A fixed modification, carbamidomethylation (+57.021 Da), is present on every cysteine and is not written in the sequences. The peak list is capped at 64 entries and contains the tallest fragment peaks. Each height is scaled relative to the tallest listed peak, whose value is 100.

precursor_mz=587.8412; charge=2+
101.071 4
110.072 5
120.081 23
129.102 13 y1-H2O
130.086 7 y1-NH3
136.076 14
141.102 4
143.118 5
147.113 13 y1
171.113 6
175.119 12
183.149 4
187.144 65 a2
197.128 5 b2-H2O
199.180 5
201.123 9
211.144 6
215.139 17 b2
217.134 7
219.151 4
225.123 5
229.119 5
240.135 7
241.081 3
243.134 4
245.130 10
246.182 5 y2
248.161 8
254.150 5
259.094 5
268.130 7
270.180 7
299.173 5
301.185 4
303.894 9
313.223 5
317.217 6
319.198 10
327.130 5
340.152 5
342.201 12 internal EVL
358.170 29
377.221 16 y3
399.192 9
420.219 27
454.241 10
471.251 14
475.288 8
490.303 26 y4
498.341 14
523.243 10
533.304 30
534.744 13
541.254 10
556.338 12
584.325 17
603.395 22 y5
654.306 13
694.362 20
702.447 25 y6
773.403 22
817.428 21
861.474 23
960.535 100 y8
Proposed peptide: TLEEVLLMVK
Confidence: 99%
Chemical formula: C53H95N11O16S
Theoretical neutral mass: 1173.6679 Da
Precursor error: -0.0 ppm
Matched intensity: 38%
Backbone bonds with an ion: 7 of 9
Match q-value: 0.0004
Stretches of unproven order: T1-L2

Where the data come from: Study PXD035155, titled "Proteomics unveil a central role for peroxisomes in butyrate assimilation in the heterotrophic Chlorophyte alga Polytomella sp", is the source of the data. Species sampled: Polytomella sp. SAG 198.80. The sample: strain: SAG 198.80; material: cells; medium: HBP medium with butyrate (1 gC/L); time: exponential growth phase. Digestion protease: trypsin. Acquisition instrument: Q Exactive HF.